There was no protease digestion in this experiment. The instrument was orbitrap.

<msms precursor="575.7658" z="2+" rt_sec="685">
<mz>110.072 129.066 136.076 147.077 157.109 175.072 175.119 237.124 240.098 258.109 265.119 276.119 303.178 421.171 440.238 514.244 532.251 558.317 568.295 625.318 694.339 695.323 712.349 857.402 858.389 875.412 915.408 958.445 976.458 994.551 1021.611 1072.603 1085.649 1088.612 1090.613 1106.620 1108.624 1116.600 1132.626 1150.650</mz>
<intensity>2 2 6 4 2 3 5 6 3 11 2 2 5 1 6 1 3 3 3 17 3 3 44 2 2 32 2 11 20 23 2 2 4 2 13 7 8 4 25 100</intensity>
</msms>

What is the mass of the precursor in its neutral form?
Subtract 1.00728 from the m/z and multiply the result by 2: 1149.517 Da.

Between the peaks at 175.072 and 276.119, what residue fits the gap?
The spacing comes out at 101.047. That corresponds to threonine (T), residue mass 101.048.

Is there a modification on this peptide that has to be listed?
Nope.

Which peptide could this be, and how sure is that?
SSTYSGQHQR - near certain

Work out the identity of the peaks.
y6 = 712.349 | y7 = 875.412 | y8 = 976.458 | y5 = 625.318 | y8-H2O = 958.445 | b3-H2O = 258.109 | int. TY-CO = 237.124 | imm(Y) = 136.076 | y3 = 440.238 | y1 = 175.119 | y2 = 303.178 | a2 = 147.077 | b2 = 175.072 | y6-NH3 = 695.323 | y6-H2O = 694.339 | y4 = 568.295 | y9++ = 532.251 | y7-NH3 = 858.389 | y1-H2O = 157.109 | y7-H2O = 857.402 | b3 = 276.119 | int. TY = 265.119 | imm(H) = 110.072 | b4-H2O = 421.171

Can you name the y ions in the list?
y1, y2, y3, y4, y5, y6, y7, y8 and y9.

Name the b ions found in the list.
b2 and b3.

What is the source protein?
Integrator complex subunit 5 (INTS5, Q6P9B9), residues 156 to 165.

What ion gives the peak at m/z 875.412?
The signal at m/z 875.412 corresponds to y7, namely the last 7 residues (YSGQHQR), charge 1+.